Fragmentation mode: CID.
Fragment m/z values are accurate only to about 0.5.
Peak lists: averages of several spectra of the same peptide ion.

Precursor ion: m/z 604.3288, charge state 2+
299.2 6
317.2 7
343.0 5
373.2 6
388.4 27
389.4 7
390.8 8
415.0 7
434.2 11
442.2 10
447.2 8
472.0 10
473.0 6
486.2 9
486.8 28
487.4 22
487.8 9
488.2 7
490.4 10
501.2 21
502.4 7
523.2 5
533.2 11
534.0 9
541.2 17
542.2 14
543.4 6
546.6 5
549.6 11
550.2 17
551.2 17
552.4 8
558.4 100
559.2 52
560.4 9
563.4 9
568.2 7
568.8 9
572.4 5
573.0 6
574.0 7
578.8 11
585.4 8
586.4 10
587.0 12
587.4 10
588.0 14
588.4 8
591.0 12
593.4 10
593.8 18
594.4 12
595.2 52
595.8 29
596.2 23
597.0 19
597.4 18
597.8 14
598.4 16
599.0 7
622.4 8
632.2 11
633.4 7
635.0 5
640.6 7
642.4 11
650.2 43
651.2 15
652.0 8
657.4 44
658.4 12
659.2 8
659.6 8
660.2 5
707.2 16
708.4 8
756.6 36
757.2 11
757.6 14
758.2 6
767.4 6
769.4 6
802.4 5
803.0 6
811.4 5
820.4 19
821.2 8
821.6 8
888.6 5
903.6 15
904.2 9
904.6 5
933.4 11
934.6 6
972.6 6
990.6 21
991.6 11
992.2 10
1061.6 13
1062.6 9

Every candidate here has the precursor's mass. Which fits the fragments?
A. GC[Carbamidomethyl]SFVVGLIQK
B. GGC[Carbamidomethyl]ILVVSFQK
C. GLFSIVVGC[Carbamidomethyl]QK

Option A: GC[Carbamidomethyl]SFVVGLIQK.

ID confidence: confident
Annotated peaks:
388.4 y3
389.4 y3 isotope
434.2 b4-H2O
501.2 y4
502.4 y4 isotope
523.2 a5
533.2 b5-H2O
551.2 b5
558.4 y5
595.2 precursor-H2O^2+
650.2 b6
651.2 b6 isotope
657.4 y6
658.4 y6 isotope
756.6 y7
802.4 b8-H2O
820.4 b8
903.6 y8
933.4 b9
934.6 b9 isotope
972.6 y9-H2O
990.6 y9
991.6 y9 isotope
1061.6 b10
1062.6 b10 isotope